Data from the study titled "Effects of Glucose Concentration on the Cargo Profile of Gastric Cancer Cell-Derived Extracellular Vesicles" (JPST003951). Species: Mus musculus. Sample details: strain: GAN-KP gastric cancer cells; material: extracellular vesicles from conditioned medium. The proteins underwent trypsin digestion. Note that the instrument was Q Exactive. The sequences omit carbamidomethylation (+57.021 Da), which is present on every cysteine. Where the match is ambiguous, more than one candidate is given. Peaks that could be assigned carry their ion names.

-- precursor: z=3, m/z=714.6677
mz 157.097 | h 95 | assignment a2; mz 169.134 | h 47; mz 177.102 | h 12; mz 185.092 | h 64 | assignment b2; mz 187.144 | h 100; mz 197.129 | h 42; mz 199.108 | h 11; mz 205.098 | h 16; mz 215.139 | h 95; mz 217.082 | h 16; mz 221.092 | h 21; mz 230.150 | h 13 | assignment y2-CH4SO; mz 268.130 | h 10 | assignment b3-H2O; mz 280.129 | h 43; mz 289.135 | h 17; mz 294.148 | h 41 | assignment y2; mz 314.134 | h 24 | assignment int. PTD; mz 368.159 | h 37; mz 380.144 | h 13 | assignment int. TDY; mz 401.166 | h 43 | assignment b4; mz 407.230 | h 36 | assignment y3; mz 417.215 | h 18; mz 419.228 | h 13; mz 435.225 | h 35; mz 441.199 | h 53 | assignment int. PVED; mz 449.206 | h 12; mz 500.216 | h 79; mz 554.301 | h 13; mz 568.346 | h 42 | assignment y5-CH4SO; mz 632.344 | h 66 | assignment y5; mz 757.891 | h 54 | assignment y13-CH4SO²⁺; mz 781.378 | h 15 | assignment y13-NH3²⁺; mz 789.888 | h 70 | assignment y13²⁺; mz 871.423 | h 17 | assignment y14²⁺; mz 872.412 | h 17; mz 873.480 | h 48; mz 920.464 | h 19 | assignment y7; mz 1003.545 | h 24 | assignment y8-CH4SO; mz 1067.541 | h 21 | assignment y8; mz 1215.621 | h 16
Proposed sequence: SPTDYPVEDAFCKPQLM[+15.9949]K
Match confidence: probable
Modifications: oxidation on M17 | Theoretical neutral mass: 2140.9809 Da | Share of listed intensity explained: 50% | Bonds covered: 8 of 17 | Protein match: Retinoic acid-induced protein 3 (Gprc5a, Q8BHL4) | Position in protein: 275-292 | Protein's organism: Mus musculus | Order not shown by the fragments: S1-P2, T3-D4, P6-A10, C12-K13, P14-Q15, M17-K18